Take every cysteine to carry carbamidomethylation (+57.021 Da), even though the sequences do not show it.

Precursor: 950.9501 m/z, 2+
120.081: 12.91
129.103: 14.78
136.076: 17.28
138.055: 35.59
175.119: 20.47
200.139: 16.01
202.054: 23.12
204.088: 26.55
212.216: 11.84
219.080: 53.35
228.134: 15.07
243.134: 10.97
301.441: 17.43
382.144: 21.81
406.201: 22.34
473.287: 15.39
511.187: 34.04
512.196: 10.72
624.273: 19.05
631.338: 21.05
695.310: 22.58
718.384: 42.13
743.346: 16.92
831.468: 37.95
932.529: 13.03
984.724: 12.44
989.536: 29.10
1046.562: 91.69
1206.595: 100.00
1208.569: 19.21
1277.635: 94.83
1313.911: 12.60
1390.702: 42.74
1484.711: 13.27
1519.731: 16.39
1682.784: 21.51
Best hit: AM[Oxidation]YELACGGTLSGTGQIR, probability 0.99
Monoisotopic mass: 1899.8819 Da; Bond coverage: 12 of 17; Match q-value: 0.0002; Measured neutral mass: 1899.886 Da; Residues whose order the peaks leave open: A1-M2, S12-T14, G15-I17
Identified fragments: {"immonium Y": 136.076, "y(1)": 175.119, "b(2)": 219.080, "internal EL": 243.134, "b(3)": 382.144, "internal YEL": 406.201, "y(4)": 473.287, "b(4)": 511.187, "b(5)": 624.273, "b(6)": 695.310, "y(7)": 718.384, "y(8)": 831.468, "y(9)": 932.529, "y(10)": 989.536, "y(11)": 1046.562, "y(12)": 1206.595, "y(13)": 1277.635, "y(14)": 1390.702, "y(15)": 1519.731}

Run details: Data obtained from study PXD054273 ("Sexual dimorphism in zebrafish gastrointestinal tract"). The sample under study is from Danio rerio. Experimental condition: material: gastrointestinal tract. The digestion used trypsin. Recorded with HCD fragmentation (instrument: Q Exactive HF).